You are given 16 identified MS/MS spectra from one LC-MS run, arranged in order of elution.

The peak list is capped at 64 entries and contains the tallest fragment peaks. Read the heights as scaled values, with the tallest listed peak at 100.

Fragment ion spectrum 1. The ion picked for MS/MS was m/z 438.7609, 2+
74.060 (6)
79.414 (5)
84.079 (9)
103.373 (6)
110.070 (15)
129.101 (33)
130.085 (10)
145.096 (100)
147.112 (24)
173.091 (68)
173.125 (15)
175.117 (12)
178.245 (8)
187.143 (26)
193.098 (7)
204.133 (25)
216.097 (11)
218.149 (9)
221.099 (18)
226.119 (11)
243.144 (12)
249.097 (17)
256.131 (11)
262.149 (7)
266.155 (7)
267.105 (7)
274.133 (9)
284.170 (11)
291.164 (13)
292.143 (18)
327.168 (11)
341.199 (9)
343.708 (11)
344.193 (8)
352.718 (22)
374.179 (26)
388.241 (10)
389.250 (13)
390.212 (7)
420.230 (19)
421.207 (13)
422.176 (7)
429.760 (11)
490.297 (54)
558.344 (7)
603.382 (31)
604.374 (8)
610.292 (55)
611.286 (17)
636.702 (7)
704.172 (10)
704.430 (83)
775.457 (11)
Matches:
1. TATITNKK, probability 99%
Peak assignments: a_1 = 74.060 | K-NH3 immonium = 84.079 | y_1-H2O = 129.101 | y_1-NH3 = 130.085 | a_2 = 145.096 | y_1 = 147.112 | b_2 = 173.091 | int. TN = 216.097 | int. NK = 243.144 | b_3-H2O = 256.131 | y_6-H2O²⁺ = 343.708 | int. TNK = 344.193 | y_6²⁺ = 352.718 | y_7²⁺ = 388.241 | y_3 = 389.250 | p-H2O²⁺ = 429.760 | y_4 = 490.297 | y_5 = 603.382 | y_6 = 704.430 | y_7 = 775.457

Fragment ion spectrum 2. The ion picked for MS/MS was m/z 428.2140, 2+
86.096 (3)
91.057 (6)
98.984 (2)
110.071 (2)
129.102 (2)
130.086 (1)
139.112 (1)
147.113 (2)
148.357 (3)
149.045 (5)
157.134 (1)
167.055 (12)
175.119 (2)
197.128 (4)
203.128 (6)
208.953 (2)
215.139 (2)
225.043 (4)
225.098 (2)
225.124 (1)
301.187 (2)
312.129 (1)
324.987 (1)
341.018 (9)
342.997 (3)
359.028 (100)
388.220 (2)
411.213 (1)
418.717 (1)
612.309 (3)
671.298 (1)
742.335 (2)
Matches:
1. LAEEEHK, probability 90%
Peak assignments: L/I immonium = 86.096 | H immonium = 110.071 | y_1-H2O = 129.102 | y_1-NH3 = 130.086 | y_1 = 147.113 | a_2 = 157.134 | y_5 = 671.298 | y_6 = 742.335

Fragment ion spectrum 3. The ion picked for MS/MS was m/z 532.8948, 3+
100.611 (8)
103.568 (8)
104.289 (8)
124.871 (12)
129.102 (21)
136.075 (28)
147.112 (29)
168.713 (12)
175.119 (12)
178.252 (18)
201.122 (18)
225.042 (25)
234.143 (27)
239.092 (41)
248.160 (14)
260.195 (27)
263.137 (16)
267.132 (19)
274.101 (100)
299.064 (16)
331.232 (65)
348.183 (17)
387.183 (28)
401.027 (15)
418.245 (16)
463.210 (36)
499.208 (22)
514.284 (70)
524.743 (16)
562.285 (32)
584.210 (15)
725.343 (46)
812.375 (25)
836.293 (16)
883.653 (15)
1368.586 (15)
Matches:
1. AHSC[+71.0371]NNSSYVDSNK, probability 90%
Peak assignments: y_1-H2O = 129.102 | Y immonium = 136.075 | y_1 = 147.112 | y_3 = 348.183 | y_4 = 463.210 | y_5 = 562.285 | y_6 = 725.343 | y_7 = 812.375

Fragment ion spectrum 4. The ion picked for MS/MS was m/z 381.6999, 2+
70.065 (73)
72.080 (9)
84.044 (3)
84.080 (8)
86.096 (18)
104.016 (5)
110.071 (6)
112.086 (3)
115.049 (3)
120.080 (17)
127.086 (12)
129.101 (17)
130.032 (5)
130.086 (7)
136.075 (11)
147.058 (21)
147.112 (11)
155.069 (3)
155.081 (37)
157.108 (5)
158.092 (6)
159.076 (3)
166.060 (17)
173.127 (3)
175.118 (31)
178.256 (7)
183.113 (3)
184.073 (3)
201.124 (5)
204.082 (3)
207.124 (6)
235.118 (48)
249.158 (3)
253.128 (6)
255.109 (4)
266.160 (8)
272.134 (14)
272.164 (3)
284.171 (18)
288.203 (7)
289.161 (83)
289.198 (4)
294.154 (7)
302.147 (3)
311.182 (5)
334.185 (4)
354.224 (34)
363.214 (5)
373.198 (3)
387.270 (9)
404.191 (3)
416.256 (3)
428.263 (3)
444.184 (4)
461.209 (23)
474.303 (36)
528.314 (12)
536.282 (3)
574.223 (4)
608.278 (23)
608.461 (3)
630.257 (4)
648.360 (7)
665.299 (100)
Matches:
1. GGC[+71.0371]SVLR, probability 90%
Peak assignments: V immonium = 72.080 | L/I immonium = 86.096 | R-NH3 immonium = 112.086 | b_2 = 115.049 | y_1-H2O = 157.108 | y_1-NH3 = 158.092 | y_1 = 175.118 | y_2 = 288.203 | y_3 = 387.270 | y_4 = 474.303

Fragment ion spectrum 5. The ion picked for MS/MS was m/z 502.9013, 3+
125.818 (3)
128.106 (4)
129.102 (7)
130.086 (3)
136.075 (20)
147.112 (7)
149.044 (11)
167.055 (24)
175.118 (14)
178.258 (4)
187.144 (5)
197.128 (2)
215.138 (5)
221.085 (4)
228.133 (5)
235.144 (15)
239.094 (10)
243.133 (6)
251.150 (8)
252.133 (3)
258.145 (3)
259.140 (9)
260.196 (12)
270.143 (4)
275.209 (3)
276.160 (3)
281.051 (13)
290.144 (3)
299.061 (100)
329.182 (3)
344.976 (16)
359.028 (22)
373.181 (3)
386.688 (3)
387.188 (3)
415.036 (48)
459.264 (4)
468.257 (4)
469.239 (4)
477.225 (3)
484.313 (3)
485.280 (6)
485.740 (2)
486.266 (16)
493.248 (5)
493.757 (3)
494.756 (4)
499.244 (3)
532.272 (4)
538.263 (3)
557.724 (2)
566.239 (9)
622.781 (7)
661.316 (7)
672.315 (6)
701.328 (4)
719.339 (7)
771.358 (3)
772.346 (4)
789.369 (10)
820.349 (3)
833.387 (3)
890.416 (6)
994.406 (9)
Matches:
1. YVLHC[+71.0371]QGTEEEK, probability 90%
Peak assignments: y_1-H2O = 129.102 | y_1-NH3 = 130.086 | Y immonium = 136.075 | y_1 = 147.112 | a_2 = 235.144 | y_2-H2O = 258.145 | y_3-H2O = 387.188 | y_9-NH3²⁺ = 557.724 | y_9²⁺ = 566.239 | y_10²⁺ = 622.781 | y_11²⁺ = 672.315 | y_8 = 994.406
Probable co-eluting peptide: LTQEEIDR/2 at m/z 502.26, with y_1 = 175.118 | b_2 = 215.138 | y_2 = 290.144 | y_4 = 532.272 | y_5 = 661.316 | y_6 = 789.369 | y_7 = 890.416

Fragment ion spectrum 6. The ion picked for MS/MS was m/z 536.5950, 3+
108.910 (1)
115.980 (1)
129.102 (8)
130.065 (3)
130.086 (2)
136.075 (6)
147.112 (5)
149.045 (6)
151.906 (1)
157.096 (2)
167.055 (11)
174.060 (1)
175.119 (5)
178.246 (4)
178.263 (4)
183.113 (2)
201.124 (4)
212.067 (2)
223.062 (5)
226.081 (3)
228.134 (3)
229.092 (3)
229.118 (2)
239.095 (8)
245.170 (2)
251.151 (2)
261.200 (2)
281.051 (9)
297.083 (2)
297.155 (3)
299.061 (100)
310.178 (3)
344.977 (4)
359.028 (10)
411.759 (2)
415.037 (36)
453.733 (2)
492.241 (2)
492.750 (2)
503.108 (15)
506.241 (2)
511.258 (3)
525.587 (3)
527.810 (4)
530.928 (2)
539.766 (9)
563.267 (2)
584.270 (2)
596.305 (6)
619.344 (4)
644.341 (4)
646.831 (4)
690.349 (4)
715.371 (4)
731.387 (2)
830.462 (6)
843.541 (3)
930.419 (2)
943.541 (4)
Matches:
1. NNSTIGDLC[+71.0371]HGIHR, probability 90%
Peak assignments: y_1 = 175.119 | b_2-NH3 = 212.067 | b_2 = 229.092 | y_5²⁺ = 310.178 | y_7²⁺ = 453.733 | y_8²⁺ = 511.258 | p-NH3³⁺ = 530.928 | y_9²⁺ = 539.766 | y_10²⁺ = 596.305 | y_5 = 619.344 | y_11²⁺ = 646.831 | y_12²⁺ = 690.349

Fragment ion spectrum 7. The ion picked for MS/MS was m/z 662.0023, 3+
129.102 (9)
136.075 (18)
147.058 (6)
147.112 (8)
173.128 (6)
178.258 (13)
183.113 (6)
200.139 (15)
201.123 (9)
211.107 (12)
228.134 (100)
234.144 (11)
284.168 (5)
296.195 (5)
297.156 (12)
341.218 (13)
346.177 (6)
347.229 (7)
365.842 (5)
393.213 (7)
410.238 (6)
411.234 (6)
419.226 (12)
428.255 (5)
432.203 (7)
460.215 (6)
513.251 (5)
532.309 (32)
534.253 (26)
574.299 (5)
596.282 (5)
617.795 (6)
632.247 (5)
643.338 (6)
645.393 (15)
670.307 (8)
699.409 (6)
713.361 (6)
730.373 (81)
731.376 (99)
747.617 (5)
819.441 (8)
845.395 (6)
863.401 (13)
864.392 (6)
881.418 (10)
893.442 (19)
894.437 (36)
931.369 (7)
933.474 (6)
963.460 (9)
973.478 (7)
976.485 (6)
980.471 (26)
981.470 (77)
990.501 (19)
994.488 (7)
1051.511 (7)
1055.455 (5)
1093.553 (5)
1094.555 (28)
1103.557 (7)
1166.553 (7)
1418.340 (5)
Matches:
1. LVNHDNTSLGNC[+71.0371]IGQLSK, probability 85%
Peak assignments: y_1-H2O = 129.102 | y_1 = 147.112 | y_2 = 234.144 | y_3 = 347.229 | b_8-H2O²⁺ = 432.203 | y_5 = 532.309 | y_6 = 645.393 | b_12²⁺ = 670.307 | y_7 = 819.441 | b_8-H2O = 863.401 | b_8-NH3 = 864.392 | b_8 = 881.418 | y_8 = 933.474 | y_9-NH3 = 973.478 | b_9-H2O = 976.485 | y_9 = 990.501 | b_9 = 994.488 | b_10 = 1051.511

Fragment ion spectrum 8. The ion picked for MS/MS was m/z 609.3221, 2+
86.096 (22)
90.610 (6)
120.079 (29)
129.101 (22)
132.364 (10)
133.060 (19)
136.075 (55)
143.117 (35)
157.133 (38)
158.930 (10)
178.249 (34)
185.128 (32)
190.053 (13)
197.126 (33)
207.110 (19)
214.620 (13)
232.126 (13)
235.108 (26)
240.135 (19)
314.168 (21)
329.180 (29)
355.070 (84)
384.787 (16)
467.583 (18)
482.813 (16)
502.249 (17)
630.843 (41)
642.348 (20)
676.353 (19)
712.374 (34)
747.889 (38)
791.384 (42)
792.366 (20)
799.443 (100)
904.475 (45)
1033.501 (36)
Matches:
1. ALELDDTVVSR, probability 90%
Peak assignments: L/I immonium = 86.096 | a_2 = 157.133 | b_2 = 185.128 | b_3 = 314.168 | y_6 = 676.353 | y_7 = 791.384 | y_8 = 904.475 | y_9 = 1033.501

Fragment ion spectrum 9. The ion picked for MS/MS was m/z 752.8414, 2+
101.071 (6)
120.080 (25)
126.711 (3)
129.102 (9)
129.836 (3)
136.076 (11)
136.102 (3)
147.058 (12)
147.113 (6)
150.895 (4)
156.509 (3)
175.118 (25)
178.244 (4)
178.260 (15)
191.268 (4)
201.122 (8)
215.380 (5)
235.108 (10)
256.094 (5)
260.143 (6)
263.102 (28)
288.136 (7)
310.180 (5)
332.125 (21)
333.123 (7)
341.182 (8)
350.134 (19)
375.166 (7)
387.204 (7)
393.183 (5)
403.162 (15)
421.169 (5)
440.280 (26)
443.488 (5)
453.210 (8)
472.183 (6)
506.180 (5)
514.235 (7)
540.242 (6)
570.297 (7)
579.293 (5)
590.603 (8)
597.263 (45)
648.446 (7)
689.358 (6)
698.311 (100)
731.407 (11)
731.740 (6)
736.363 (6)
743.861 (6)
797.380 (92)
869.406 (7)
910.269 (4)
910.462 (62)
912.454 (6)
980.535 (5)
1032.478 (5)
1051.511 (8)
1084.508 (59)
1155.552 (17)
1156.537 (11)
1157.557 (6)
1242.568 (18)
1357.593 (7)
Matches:
1. FDSAC[+71.0371]LVTGSYDR, probability 90%
Peak assignments: F immonium = 120.080 | Y immonium = 136.076 | y_1 = 175.118 | int. VT = 201.122 | a_2 = 235.108 | int. C[+71.0371]L-CO = 260.143 | b_2 = 263.102 | int. C[+71.0371]L = 288.136 | b_3-H2O = 332.125 | int. SAC[+71.0371] = 333.123 | b_3 = 350.134 | int. C[+71.0371]LV = 387.204 | b_4-H2O = 403.162 | b_4 = 421.169 | y_3 = 453.210 | y_4 = 540.242 | y_5 = 597.263 | y_6 = 698.311 | y_7 = 797.380 | y_8 = 910.462 | y_9 = 1084.508 | y_10 = 1155.552 | y_11 = 1242.568 | y_12 = 1357.593

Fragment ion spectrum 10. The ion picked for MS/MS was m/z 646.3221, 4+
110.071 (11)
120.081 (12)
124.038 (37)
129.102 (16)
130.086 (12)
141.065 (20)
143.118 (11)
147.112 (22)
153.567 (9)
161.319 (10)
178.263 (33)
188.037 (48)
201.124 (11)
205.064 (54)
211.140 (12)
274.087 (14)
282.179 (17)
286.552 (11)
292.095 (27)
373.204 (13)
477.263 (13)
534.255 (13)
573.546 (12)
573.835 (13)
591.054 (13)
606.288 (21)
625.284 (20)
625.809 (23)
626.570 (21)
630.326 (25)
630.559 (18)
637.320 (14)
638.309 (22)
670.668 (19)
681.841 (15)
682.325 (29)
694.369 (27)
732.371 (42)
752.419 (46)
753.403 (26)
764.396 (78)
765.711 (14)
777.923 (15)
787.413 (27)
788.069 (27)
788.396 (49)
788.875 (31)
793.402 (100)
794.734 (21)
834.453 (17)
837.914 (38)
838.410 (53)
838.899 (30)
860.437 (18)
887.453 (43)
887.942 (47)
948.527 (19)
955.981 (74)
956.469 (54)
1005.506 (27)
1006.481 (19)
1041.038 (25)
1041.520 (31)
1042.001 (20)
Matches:
1. GM(+15.99)SPLAVHVVNVLGGREEDGWSEK, probability 90%
Peak assignments: H immonium = 110.071 | y_1-H2O = 129.102 | y_1-NH3 = 130.086 | b_2-CH4SO = 141.065 | y_1 = 147.112 | b_2 = 205.064 | b_3-H2O = 274.087 | int. PLA = 282.179 | b_3 = 292.095 | y_21⁴⁺ = 573.546 | y_5 = 606.288 | y_11²⁺ = 625.284 | p-CH4SO⁴⁺ = 630.326 | y_18³⁺ = 670.668 | y_21³⁺ = 764.396 | y_22³⁺ = 793.402 | y_15²⁺ = 837.914 | y_15²⁺ M+1 = 838.410 | y_16²⁺ = 887.453 | y_17²⁺ = 955.981 | y_18²⁺ = 1005.506 | y_19²⁺ = 1041.038

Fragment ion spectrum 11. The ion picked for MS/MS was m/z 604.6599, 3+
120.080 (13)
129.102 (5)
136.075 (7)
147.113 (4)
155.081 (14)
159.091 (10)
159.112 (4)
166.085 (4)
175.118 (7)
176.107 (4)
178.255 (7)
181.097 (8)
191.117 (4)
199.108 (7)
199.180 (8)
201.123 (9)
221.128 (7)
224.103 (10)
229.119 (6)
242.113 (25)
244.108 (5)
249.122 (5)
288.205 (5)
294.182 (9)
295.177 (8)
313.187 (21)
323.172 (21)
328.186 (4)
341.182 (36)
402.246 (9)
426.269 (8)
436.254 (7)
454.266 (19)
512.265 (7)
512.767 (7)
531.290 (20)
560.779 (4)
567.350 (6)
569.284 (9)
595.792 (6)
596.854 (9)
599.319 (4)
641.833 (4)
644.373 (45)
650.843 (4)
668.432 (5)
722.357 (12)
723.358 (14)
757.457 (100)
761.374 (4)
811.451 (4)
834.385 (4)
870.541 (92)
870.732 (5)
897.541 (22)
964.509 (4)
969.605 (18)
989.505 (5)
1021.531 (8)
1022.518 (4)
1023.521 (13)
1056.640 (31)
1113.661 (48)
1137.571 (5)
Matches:
1. FTISLLNPDGHISELR, probability 90%
Peak assignments: F immonium = 120.080 | y_1 = 175.118 | a_2 = 221.128 | b_2 = 249.122 | y_2 = 288.205 | y_9²⁺ = 512.265 | y_9²⁺ M+1 = 512.767 | y_10-NH3²⁺ = 560.779 | y_10²⁺ = 569.284 | y_7 = 811.451 | y_9 = 1023.521 | y_10 = 1137.571

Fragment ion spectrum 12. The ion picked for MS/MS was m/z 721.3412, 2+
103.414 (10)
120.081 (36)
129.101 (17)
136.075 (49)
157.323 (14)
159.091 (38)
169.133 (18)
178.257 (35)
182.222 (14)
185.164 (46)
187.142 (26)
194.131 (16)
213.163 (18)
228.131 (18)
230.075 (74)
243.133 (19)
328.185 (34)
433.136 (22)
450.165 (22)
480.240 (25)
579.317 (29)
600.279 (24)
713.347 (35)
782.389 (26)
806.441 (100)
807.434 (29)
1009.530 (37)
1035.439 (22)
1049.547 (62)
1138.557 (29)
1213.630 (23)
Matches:
1. DNYGWGAVVDFAK, probability 99%
Peak assignments: F immonium = 120.081 | y_1-H2O = 129.101 | Y immonium = 136.075 | W immonium = 159.091 | b_2 = 230.075 | b_4-NH3 = 433.136 | b_4 = 450.165 | y_4 = 480.240 | y_5 = 579.317 | y_8 = 806.441 | y_10 = 1049.547

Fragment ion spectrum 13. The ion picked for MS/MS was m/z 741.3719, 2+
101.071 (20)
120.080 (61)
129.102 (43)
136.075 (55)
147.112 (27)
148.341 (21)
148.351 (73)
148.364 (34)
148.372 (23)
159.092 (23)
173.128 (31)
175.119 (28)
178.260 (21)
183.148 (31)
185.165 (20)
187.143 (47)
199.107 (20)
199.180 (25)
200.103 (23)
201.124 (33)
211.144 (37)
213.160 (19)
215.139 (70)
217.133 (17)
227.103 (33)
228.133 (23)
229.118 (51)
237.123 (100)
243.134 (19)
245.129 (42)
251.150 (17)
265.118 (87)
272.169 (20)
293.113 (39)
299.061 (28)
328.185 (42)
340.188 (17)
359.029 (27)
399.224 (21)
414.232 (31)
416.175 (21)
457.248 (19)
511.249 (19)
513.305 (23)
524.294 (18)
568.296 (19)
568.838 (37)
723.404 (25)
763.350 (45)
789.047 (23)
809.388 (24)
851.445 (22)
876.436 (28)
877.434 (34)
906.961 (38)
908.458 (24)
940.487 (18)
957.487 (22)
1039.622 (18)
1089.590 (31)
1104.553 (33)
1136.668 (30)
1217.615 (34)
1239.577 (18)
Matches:
1. TYLDLLLDDDASK, probability 90%
Peak assignments: y_1-H2O = 129.102 | Y immonium = 136.075 | y_1 = 147.112 | a_2 = 237.123 | b_2 = 265.118 | y_7 = 763.350 | y_8 = 876.436 | y_10 = 1104.553 | y_11 = 1217.615

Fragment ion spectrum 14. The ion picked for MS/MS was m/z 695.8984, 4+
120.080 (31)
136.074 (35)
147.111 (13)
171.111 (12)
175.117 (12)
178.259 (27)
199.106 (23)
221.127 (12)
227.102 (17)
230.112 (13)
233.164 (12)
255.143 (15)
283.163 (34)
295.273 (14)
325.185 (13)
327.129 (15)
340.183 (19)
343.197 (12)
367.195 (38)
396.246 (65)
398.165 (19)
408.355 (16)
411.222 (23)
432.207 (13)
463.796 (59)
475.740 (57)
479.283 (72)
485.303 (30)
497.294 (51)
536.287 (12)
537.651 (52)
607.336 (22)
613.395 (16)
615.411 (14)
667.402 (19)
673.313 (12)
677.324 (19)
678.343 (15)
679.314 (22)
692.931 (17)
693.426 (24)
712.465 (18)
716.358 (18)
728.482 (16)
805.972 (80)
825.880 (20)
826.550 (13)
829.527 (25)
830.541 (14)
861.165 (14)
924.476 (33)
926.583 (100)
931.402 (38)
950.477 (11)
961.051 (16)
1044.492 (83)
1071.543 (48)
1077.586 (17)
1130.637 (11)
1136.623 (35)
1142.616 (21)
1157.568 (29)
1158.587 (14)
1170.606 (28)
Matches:
1. NSTGPRPTLFVPELAFDLLVKPQIK, probability 90%
Peak assignments: F immonium = 120.080 | y_1 = 147.111 | int. PEL = 340.183 | int. PELA = 411.222 | y_4 = 485.303 | y_14³⁺ = 537.651 | y_5 = 613.395 | int. PELAFD = 673.313 | y_12²⁺ = 692.931 | y_12²⁺ M+1 = 693.426 | y_6 = 712.465 | y_14²⁺ = 805.972 | b_9 = 924.476 | b_10 = 1071.543 | a_11 = 1142.616 | b_11 = 1170.606

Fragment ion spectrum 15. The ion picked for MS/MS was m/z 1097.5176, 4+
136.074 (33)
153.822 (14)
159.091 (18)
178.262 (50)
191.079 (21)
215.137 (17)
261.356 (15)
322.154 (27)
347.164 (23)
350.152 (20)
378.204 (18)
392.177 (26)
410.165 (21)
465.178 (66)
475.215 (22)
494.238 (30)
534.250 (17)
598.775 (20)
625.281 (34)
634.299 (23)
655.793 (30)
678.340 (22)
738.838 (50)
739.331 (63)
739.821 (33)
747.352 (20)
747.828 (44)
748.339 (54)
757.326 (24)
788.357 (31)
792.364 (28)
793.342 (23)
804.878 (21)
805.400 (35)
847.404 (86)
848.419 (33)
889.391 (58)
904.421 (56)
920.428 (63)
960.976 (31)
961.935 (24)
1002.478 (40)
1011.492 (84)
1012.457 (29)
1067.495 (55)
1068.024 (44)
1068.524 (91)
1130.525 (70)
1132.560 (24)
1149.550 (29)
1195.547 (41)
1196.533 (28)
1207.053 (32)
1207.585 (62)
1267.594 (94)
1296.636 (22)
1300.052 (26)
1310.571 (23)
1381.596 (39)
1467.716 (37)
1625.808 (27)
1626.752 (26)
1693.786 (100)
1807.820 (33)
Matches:
1. DPQSHLNQFQDTTIYWDYLTLNPESIHQITYMFGDR, probability 99%
Peak assignments: Y immonium = 136.074 | W immonium = 159.091 | int. TI = 215.137 | int. YW-CO = 322.154 | y_3 = 347.164 | int. YW = 350.152 | int. TIY = 378.204 | b_4-H2O = 410.165 | int. YWD = 465.178 | y_4 = 494.238 | b_9²⁺ = 534.250 | y_5 = 625.281 | y_10²⁺ = 634.299 | b_11²⁺ = 655.793 | b_13-H2O²⁺ = 747.828 | b_13-NH3²⁺ = 748.339 | b_7 = 792.364 | b_14-NH3²⁺ = 804.878 | y_14²⁺ = 847.404 | y_7 = 889.391 | y_15²⁺ = 904.421 | b_8 = 920.428 | y_16²⁺ = 960.976 | y_8 = 1002.478 | y_17²⁺ = 1011.492 | b_9 = 1067.495 | y_18²⁺ = 1068.024 | y_18²⁺ M+1 = 1068.524 | y_9 = 1130.525 | y_19²⁺ = 1149.550 | b_10 = 1195.547 | y_10 = 1267.594 | b_11 = 1310.571 | y_12 = 1467.716 | y_14 = 1693.786 | y_15 = 1807.820

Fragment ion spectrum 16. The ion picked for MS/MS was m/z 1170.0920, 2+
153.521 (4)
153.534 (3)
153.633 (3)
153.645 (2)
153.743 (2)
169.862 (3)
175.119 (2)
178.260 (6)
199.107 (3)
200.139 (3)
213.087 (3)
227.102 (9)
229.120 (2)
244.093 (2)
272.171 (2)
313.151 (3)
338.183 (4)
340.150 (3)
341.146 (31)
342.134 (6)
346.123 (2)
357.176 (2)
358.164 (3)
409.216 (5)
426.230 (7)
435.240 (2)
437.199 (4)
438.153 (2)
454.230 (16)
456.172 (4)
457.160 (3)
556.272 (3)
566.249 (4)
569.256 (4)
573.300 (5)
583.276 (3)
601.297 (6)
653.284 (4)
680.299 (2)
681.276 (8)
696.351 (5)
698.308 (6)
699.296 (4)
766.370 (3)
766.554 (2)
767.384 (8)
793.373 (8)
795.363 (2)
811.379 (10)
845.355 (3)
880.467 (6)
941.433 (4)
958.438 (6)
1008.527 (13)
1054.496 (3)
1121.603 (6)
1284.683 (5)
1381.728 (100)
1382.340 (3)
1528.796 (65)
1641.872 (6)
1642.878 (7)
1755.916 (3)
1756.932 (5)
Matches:
1. ELDPENIFPYIQLAC[+71.0371]LAYR, probability 90%
Peak assignments: y_1 = 175.119 | int. PE-CO = 199.107 | int. DP = 213.087 | int. PE = 227.102 | int. LD = 229.120 | int. EN = 244.093 | y_2 = 338.183 | b_3-H2O = 340.150 | int. PEN = 341.146 | int. ENI = 357.176 | b_3 = 358.164 | y_3 = 409.216 | b_4-H2O = 437.199 | int. PENI = 454.230 | int. DPEN = 456.172 | b_5-H2O = 566.249 | int. PENIF = 601.297 | b_6-H2O = 680.299 | b_6-NH3 = 681.276 | y_5 = 696.351 | b_6 = 698.308 | y_6 = 767.384 | b_7-H2O = 793.373 | b_7 = 811.379 | y_7 = 880.467 | b_8-NH3 = 941.433 | b_8 = 958.438 | y_8 = 1008.527 | y_9 = 1121.603 | y_10 = 1284.683 | y_11 = 1381.728 | y_12 = 1528.796 | y_13 = 1641.872 | y_13 M+1 = 1642.878 | y_14 = 1755.916 | y_14 M+1 = 1756.932

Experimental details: Sample conditions: organism: Saccharomyces cerevisiae. Digestion enzyme: trypsin. Fragmentation technique: HCD.